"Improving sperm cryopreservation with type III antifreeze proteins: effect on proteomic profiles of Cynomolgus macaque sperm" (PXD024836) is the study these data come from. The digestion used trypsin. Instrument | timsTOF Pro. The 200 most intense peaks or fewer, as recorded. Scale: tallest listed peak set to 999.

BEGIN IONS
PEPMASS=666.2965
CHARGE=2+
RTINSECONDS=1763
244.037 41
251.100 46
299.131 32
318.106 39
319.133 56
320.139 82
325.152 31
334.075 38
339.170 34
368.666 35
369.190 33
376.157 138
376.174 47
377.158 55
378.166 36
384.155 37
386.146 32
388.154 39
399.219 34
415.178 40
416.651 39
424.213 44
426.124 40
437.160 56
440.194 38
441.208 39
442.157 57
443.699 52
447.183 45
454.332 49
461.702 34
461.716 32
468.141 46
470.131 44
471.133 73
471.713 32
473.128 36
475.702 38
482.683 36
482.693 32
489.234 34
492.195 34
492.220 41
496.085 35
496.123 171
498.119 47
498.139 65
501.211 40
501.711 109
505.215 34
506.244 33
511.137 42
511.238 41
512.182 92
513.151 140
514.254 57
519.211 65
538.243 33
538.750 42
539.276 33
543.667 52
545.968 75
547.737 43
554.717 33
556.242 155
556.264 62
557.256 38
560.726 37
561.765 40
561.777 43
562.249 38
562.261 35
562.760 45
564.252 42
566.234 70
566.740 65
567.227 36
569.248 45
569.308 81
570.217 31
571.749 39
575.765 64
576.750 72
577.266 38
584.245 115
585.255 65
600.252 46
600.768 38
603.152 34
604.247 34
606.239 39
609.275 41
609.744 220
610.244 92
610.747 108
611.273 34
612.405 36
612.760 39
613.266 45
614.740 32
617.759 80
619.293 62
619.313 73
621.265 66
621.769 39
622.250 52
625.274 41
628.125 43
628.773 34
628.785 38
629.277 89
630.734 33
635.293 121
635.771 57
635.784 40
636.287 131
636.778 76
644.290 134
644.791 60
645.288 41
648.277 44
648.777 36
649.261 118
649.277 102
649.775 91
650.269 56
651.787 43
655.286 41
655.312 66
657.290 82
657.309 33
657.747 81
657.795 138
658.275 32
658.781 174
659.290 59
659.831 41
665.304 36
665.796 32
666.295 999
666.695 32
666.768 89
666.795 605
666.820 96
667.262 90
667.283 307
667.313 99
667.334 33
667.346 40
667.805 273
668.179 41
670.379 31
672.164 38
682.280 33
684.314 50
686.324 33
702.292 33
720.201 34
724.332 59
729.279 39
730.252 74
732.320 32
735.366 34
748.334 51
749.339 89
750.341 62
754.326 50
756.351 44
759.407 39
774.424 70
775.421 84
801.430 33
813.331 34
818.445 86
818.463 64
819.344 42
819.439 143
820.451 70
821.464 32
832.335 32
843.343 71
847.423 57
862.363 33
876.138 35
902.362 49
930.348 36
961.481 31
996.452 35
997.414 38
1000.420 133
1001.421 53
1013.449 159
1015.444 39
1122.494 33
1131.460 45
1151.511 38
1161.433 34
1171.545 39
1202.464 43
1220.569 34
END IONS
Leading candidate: LSMDHVC(cam)LGHY
Confidence in the match: 90%
Mods: carbamidomethylation on C7
Precursor mass error: -1.0 ppm
Explained intensity: 26%
Bond coverage: 10 of 10
Observed mass: 1330.578 Da
Order taken from the database: none
Assigned peaks: y(2) at 319.13 | y(3) at 376.16 | y(3) isotope at 377.16 | b(4) at 447.18 | y(4) at 489.23 | y(9)++ at 566.23 | y(9)++ isotope at 566.74 | b(10)++ at 575.77 | b(5) at 584.25 | y(10)++ at 609.74 | y(10)++ isotope at 610.24 | y(10)++ 2nd isotope at 610.75 | y(5) at 649.28 | prec-H2O++ at 657.29 | prec++ at 666.30 | prec++ isotope at 666.80 | y(6) at 748.33 | b(7) at 843.34 | y(8) at 1000.42 | y(8) isotope at 1001.42 | b(9) at 1013.45 | y(9) at 1131.46